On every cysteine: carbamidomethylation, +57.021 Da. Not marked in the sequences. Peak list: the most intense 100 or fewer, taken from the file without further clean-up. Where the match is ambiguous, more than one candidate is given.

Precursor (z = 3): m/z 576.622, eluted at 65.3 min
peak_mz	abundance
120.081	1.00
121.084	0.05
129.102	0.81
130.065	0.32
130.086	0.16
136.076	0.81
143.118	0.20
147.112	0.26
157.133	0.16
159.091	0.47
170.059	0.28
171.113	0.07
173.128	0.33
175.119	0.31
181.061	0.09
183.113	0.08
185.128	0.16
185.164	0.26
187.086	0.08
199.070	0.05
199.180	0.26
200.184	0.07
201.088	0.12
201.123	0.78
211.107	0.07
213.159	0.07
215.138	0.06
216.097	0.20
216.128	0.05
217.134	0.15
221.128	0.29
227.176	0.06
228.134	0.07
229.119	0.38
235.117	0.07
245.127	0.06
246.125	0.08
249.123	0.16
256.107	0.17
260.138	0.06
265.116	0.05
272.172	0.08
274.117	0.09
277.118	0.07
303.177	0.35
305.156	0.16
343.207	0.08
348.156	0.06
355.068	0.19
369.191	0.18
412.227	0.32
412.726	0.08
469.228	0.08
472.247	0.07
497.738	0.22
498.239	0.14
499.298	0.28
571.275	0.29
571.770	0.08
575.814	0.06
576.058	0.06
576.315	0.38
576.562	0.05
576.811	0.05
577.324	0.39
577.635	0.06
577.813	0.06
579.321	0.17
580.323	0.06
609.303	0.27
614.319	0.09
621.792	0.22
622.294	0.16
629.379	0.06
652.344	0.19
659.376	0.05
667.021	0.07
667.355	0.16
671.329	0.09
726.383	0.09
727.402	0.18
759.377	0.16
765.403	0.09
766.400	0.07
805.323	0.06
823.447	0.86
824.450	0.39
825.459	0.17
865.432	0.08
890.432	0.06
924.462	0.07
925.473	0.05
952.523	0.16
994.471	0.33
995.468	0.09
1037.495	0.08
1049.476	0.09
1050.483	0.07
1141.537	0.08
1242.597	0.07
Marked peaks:
- y1, 175.119
- y2, 272.172
- y3, 343.207
- y4, 472.247
- y5, 609.303
- y5^2, 305.156
- y7, 765.403
- y9^2, 469.228
- y10, 994.471
- y10^2, 497.738
- y11, 1141.537
- y11^2, 571.275
- y12, 1242.597
- y12^2, 621.792
- y13^2, 671.329
- b2, 274.117
- b2-H2O, 256.107
- b3-H2O, 369.191
- a2, 246.125
- immonium F, 120.081
- immonium W, 159.091
- immonium F M+1, 121.084
- y10^2 M+1, 498.239
- y12^2 M+1, 622.294
- y7 M+1, 766.400
- y10 M+1, 995.468
Call: WSLVTFGGDGVHEAPR - 99%
Molecular formula: C78H114N22O23 | Calculated monoisotopic mass: 1726.8427 Da | Precursor neutral mass: 1726.844 Da | Order not fixed by the main ion series: W1-S2, G8-D9, G10-V11

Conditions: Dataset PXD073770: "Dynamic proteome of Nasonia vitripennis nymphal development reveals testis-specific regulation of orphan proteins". The sample was taken from Nasonia vitripennis. The protease here was trypsin. Instrument | Q Exactive HF.